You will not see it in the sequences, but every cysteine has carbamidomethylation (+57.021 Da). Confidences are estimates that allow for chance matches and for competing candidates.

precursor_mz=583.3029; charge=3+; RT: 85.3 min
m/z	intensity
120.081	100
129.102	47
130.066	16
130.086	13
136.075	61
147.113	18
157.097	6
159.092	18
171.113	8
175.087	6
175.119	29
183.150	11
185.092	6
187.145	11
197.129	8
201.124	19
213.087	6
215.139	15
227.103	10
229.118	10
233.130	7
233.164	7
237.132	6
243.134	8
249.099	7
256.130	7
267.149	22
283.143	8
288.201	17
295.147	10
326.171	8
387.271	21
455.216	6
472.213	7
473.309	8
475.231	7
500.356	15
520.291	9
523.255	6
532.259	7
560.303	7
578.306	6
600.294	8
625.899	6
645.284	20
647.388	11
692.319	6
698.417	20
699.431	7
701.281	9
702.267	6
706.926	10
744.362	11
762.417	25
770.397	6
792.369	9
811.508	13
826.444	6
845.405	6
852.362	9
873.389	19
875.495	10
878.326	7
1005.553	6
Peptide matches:
* YPSAPEVELDM[Oxidation]LVIR, probability 99%
PTMs: oxidation on M11
Theoretical neutral mass: 1746.8862 Da
Precursor mass error: +0.4 ppm
Cleavages seen: 9 of 14
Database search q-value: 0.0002
From protein: Vitellogenin domain-containing protein (apobb.1, A0A8C4GX89)
Organism: Dicentrarchus labrax
Measured neutral mass: 1746.887 Da
Assignments: 136.075 immonium Y; 175.119 y1; 233.130 a2; 256.130 int(PSA); 288.201 y2; 326.171 int(PEV); 387.271 y3; 455.216 int(PEVE); 500.356 y4; 645.284 b6; 647.388 y5; 698.417 y6-CH4SO; 744.362 b7; 762.417 y6; 845.405 a8; 873.389 b8; 875.495 y7

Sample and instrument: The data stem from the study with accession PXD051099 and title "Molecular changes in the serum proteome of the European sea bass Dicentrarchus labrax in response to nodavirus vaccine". organism=Dicentrarchus labrax. Digested with trypsin. Run on Orbitrap Exploris 480.